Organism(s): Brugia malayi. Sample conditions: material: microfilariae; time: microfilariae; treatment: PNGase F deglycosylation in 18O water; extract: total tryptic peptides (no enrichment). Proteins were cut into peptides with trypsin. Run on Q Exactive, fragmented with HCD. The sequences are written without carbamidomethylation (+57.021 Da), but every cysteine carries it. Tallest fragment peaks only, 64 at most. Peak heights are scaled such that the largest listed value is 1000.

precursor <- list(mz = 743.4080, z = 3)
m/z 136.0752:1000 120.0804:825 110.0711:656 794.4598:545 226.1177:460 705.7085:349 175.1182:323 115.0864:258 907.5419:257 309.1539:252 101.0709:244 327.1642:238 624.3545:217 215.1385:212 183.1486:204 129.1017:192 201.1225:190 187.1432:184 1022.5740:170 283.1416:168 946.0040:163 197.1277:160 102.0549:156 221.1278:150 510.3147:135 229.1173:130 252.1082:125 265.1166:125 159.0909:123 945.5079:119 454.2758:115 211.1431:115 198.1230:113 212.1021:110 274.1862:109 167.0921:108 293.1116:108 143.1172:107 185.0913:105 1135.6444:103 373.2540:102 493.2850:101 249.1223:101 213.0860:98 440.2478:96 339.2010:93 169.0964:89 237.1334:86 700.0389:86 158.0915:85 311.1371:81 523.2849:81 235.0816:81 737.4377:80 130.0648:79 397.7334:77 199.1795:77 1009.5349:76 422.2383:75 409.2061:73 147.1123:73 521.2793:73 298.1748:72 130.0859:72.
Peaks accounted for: 175.1182 = y1 +R | 274.1862 = y2 +V | 373.2540 = y3 +V | 510.3147 = y4 +H | 624.3545 = y5 +N | 737.4377 = y6 +L | 794.4598 = y7 +G | 397.7334 = y7(2+) | 907.5419 = y8 +L | 454.2758 = y8(2+) | 1022.5740 = y9 +D | 1135.6444 = y10 +L | 945.5079 = y16(2+) | 1009.5349 = y17(2+) +Q | 705.7085 = y18(3+) +P | 211.1431 = b2 +IP | 339.2010 = b3 +Q | 440.2478 = b4 +T | 158.0915 = y1-17 | 493.2850 = y4-17 | 422.2383 = b4-18 | 183.1486 = a2 | 187.1432 = internal-TL-28 | 197.1277 = internal-TL-18 | 198.1230 = internal-PQ-28 | 201.1225 = internal-LD-28 | 215.1385 = internal-TL | 221.1278 = internal-TF-28 | 226.1177 = internal-PQ | 229.1173 = internal-LD | 237.1334 = internal-HV | 249.1223 = internal-TF | 252.1082 = internal-NH | 265.1166 = internal-YE-28 | 283.1416 = internal-FY-28 | 293.1116 = internal-YE | 309.1539 = internal-PQT-18 | 311.1371 = internal-FY | 327.1642 = internal-PQT | 101.0709 = immonium Q | 102.0549 = immonium E | 110.0711 = immonium H | 120.0804 = immonium F | 136.0752 = immonium Y | 946.0040 = y16(2+) 13C
Assignment: IPQTLTFYELDLGLNHVVR
Est. probability: 0.99
Modifications: none; Explained intensity: 83%; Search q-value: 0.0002; Protein: Bm4766 (bma-teg-4, A0A0J9Y9F1); Protein's organism: Brugia malayi; Precursor neutral mass: 2227.202 Da; Residues the ladder does not order: L5-E9